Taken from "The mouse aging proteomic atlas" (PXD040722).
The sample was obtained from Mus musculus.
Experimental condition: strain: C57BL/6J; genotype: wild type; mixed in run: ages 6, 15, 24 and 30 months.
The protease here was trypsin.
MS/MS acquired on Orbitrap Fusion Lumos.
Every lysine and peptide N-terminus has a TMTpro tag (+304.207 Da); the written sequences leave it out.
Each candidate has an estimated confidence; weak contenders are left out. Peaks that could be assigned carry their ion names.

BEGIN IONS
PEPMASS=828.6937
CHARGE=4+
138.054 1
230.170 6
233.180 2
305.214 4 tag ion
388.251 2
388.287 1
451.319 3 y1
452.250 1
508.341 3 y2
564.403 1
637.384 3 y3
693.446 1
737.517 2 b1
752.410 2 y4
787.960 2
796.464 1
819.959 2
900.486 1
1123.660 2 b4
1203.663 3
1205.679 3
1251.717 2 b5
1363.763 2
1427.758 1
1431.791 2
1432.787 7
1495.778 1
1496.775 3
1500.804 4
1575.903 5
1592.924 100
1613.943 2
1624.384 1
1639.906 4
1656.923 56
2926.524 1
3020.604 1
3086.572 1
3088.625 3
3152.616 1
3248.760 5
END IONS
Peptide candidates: {"KQEEQM(ox)ETEQQNKDEGK": "very likely"}
Modified residues: oxidation on M6; Elemental formula: C114[13C]28H235N29[15N]8O49S; Calculated mass: 3310.7457 Da; Matched intensity: 8%; Bonds covered: 7 of 16; Order not shown by the fragments: Q2-E4, M6-K13